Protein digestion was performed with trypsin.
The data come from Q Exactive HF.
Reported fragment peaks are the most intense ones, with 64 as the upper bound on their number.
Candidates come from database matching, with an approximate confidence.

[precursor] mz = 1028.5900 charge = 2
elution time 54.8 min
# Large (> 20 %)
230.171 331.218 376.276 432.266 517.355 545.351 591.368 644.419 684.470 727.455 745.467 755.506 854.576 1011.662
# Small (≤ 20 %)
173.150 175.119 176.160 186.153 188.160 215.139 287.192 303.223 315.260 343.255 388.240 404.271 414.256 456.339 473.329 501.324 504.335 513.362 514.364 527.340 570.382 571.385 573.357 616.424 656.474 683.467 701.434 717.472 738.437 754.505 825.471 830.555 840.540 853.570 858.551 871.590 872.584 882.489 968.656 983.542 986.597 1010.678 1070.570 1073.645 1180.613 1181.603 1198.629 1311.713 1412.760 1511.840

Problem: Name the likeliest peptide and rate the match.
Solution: [TMT6plex]-TTLVTIQSTGSFSQK[TMT6plex] (prob. 99%)

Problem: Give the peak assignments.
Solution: int. TL 215.14, tag ion 230.17, a1 303.22, b1 331.22, y1 376.28, a2 404.27, b2-H2O 414.26, b2 432.27, y2 504.34, a3 517.36, b3-H2O 527.34, b3 545.35, y3-H2O 573.36, y3 591.37, a4 616.42, b4 644.42, a5 717.47, b5-H2O 727.46, y4 738.44, b5 745.47, y5 825.47, a6 830.56, b6-H2O 840.54, b6 858.55, y6 882.49, y7 983.54, y8 1070.57, b8 1073.65, y9-H2O 1180.61, y9-NH3 1181.60, y9 1198.63, y10 1311.71, y11 1412.76, y12 1511.84

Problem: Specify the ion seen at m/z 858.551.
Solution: The peak at m/z 858.551 is assigned to b6, which represents the first 6 residues (TTLVTI), charge 1+.